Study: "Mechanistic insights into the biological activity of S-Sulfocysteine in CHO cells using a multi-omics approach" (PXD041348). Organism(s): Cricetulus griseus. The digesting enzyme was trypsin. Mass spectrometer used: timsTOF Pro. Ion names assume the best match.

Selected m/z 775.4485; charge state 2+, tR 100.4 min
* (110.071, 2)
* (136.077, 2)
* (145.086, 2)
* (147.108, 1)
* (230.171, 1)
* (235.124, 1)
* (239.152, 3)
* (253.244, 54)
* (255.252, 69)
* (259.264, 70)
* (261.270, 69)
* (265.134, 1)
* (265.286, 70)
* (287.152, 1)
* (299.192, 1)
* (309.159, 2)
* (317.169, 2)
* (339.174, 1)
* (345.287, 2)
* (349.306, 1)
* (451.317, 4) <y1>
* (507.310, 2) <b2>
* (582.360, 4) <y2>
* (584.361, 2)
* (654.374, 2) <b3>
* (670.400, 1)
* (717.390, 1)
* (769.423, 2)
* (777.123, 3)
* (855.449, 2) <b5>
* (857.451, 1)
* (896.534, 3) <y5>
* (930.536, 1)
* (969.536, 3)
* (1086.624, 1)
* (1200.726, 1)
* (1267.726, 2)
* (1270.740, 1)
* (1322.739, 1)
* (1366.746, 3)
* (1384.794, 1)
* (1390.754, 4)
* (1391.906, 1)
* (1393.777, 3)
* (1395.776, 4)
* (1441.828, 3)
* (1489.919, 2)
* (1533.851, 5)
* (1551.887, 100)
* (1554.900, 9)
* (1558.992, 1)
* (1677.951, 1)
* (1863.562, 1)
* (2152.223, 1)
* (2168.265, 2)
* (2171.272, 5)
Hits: {"[TMTpro]-TTFNSIMK[TMTpro]": 0.50}
Neutral mass: 1548.882 Da